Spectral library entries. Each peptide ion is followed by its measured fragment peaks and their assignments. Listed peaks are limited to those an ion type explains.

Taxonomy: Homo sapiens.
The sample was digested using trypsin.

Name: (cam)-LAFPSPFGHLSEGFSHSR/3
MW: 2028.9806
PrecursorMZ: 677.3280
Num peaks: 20
214.15 118 a2
242.15 243 b2
429.21 90 internal FPSP
486.24 152 y4
680.83 79 y12++
690.33 315 y6
729.35 690 y13++
772.85 250 y14++
801.36 79 y7-H2O
812.88 66 y15-NH3++
819.38 155 y7
821.39 999 y15++
885.92 147 y16-H2O++
886.40 104 y16-NH3++
894.92 772 y16++
906.42 181 y8
930.45 262 y17++
1019.48 250 y9
1156.55 182 y10
1213.59 88 y11
Certainty: 85%